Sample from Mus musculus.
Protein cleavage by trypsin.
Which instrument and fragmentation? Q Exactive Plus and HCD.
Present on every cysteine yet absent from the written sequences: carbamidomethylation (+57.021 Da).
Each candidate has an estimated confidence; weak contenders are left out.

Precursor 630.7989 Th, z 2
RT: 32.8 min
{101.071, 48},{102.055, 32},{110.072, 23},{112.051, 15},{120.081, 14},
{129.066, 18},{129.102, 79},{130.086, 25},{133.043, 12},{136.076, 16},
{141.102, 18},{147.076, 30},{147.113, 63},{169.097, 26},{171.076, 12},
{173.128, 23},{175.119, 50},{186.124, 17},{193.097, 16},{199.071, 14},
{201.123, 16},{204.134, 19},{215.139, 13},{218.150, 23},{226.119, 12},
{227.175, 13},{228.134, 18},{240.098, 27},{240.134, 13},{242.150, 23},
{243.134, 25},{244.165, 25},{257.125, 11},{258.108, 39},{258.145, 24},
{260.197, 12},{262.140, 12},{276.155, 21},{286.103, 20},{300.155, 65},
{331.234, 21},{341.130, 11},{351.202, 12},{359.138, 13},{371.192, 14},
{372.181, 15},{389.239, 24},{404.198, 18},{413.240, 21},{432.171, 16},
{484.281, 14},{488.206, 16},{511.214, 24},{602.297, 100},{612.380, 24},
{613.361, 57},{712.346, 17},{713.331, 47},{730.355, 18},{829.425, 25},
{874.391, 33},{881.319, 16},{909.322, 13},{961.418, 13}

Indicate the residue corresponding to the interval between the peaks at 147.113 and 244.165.
The spacing of 97.052 matches proline (P), whose residue mass is 97.053.

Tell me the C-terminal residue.
It is lysine (K).

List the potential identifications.
SSEQVQPTCPK
Confidence: very strong

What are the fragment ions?
- 147.11: y1 +K
- 244.17: y2 +P
- 404.20: y3 +C
- 602.30: y5 +PT
- 730.36: y6 +Q
- 829.43: y7 +V
- 432.17: b4
- 129.10: y1-18
- 130.09: y1-17
- 712.35: y6-18
- 713.33: y6-17
- 286.10: b3-18
- 147.08: a2
- 341.13: int(PTC-18)
- 359.14: int(PTC)
- 101.07: Imm-Q
- 102.06: Imm-E
- 133.04: Imm-C(cam)

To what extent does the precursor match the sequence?
Calculation gives m/z 630.7981, hence an error of +1.3 ppm.

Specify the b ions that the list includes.
b4.

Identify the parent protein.
Tetraspanin-2 (Tspan2, Q922J6), residues 156 to 166.

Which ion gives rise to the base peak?
The ion y5 accounts for m/z 602.297: the last 5 residues (PTCPK), charge 1+.